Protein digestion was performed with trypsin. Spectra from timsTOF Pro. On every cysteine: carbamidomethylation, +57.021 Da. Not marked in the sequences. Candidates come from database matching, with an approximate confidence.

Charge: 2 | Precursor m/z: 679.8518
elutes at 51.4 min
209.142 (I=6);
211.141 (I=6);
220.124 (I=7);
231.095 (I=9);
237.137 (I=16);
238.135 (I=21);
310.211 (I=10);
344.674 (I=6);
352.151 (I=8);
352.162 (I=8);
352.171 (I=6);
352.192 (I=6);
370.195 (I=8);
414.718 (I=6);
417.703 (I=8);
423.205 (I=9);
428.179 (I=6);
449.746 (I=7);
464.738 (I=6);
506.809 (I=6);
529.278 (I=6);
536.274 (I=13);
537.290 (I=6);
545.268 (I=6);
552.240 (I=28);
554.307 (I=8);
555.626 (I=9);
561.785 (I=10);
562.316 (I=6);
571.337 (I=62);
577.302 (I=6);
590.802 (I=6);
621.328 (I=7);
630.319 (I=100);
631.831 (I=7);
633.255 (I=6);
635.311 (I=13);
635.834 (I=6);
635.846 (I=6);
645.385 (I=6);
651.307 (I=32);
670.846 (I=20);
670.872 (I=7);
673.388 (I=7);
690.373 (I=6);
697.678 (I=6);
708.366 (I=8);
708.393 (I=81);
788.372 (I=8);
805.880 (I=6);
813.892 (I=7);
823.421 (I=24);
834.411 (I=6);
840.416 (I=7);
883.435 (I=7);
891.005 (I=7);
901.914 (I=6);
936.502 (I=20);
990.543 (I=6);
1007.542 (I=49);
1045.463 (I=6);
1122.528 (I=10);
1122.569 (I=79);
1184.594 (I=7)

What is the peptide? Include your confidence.
VHDALDHPWLR [0.99]

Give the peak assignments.
571.337 = y4+, 708.393 = y5+, 823.421 = y6+, 936.502 = y7+, 1007.542 = y8+, 1122.569 = y9+, 561.785 = y9++, 630.319 = y10++, 237.137 = b2+, 352.162 = b3+, 423.205 = b4+, 536.274 = b5+, 651.307 = b6+, 788.372 = b7+, 1184.594 = b10+, 554.307 = y4-NH3+, 209.142 = a2+, 670.846 = parent-H2O++

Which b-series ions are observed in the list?
b2, b3, b4, b5, b6, b7 and b10.

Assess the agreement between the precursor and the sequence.
The m/z should be 679.8518 in theory, so the error is -0.1 ppm.

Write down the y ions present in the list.
y4, y5, y6, y7, y8, y9 and y10.